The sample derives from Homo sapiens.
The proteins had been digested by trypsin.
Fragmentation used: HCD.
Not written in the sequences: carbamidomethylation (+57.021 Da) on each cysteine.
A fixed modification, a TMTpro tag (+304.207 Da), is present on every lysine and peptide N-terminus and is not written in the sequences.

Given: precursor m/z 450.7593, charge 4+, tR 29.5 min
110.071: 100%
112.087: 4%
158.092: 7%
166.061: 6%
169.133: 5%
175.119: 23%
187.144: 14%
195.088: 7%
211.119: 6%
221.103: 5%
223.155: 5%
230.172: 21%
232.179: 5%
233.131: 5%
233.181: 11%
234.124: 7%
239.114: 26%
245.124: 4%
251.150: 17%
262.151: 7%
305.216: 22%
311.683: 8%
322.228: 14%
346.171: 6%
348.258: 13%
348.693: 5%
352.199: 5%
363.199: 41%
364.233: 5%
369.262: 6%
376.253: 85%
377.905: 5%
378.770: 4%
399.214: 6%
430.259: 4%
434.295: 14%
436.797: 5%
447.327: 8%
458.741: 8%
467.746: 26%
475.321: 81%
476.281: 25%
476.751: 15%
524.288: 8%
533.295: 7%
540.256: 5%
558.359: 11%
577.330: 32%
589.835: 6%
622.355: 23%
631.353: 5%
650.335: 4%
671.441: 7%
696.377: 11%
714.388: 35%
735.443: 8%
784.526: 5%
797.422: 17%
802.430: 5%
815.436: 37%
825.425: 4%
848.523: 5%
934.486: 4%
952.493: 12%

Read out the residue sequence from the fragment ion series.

With a charge of 4+, the precursor at m/z 450.7593 amounts to 1799.008 Da as a neutral molecule.

The y-ion series, read from the C-terminus, with a start of 19.018 (water plus a proton):
y1 175.119: +156.101 = R
y2 262.151: +87.032 = S
y3 363.199: +101.048 = T
y4 476.281: +113.082 = L/I
y5 577.330: +101.049 = T
y6 714.388: +137.058 = H
y7 815.436: +101.048 = T
y8 952.493: +137.057 = H
Subtracting the last y ion from MH+: 847.52 = unidentified residues

From a start of one proton (1.007), the b ions read from the N-terminal end:
b1 376.253: +375.246 = A with the terminal +304.21
b2 475.321: +99.068 = V
b3 622.355: +147.034 = M(+15.99)
b4 735.443: +113.088 = L/I
b5 848.523: +113.080 = L/I

The match is AVM(+15.99)LLHTHTITSR (calculated mass 1799.005 Da). Telling L from I takes more than these masses.

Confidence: 99%
Peak labels:
| m/z | ion |
|---|---|
| 110.071 | immonium H |
| 112.087 | immonium R-NH3 |
| 158.092 | y1-NH3 |
| 175.119 | y1 |
| 211.119 | internal-HT-CO |
| 221.103 | internal-HT-H2O |
| 223.155 | internal-LH-CO |
| 239.114 | internal-HT |
| 245.124 | y2-NH3 |
| 251.150 | internal-LH |
| 262.151 | y2 |
| 305.216 | intact tag |
| 346.171 | y3-NH3 |
| 348.258 | a1 |
| 348.693 | y6-H2O^2+ |
| 352.199 | internal-LHT |
| 363.199 | y3 |
| 364.233 | internal-LLH |
| 376.253 | b1 |
| 399.214 | y7-H2O^2+ |
| 447.327 | a2 |
| 467.746 | y8-H2O^2+ |
| 475.321 | b2 |
| 476.281 | y4 |
| 476.751 | y8^2+ |
| 524.288 | y9-H2O^2+ |
| 533.295 | y9^2+ |
| 558.359 | b3-CH4SO |
| 577.330 | y5 |
| 589.835 | y10^2+ |
| 622.355 | b3 |
| 671.441 | b4-CH4SO |
| 696.377 | y6-H2O |
| 714.388 | y6 |
| 735.443 | b4 |
| 784.526 | b5-CH4SO |
| 797.422 | y7-H2O |
| 815.436 | y7 |
| 848.523 | b5 |
| 934.486 | y8-H2O |
| 952.493 | y8 |